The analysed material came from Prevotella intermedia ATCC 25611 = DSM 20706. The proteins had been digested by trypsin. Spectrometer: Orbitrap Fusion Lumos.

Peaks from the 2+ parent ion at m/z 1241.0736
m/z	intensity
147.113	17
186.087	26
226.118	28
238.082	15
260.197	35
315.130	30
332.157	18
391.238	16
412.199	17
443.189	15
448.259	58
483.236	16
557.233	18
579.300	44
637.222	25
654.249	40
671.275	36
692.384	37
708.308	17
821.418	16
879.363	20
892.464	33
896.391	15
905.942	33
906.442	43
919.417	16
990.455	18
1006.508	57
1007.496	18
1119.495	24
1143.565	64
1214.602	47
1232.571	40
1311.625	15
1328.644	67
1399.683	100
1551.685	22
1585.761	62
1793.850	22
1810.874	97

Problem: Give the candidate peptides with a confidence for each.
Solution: ANEQNNPQWANAHNAELMGMLK
Confidence in the match: almost certain

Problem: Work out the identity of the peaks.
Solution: y1 = 147.113, b2 = 186.087, int(PQ) = 226.118, y2 = 260.197, b3 = 315.130, y3 = 391.238, int(PQW) = 412.199, b4 = 443.189, y4 = 448.259, int(PQWA) = 483.236, b5 = 557.233, y5 = 579.300, b6-NH3 = 654.249, b6 = 671.275, y6 = 692.384, b8-NH3 = 879.363, y8 = 892.464, b8 = 896.391, y16++ = 905.942, y16++ isotope = 906.442, y9 = 1006.508, y10 = 1143.565, y11 = 1214.602, precursor-NH3++ = 1232.571, y12-NH3 = 1311.625, y12 = 1328.644, y13 = 1399.683, y14 = 1585.761, y16-NH3 = 1793.850, y16 = 1810.874

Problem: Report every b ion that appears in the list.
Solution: b2, b3, b4, b5, b6 and b8.

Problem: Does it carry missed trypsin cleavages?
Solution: No missed cleavages.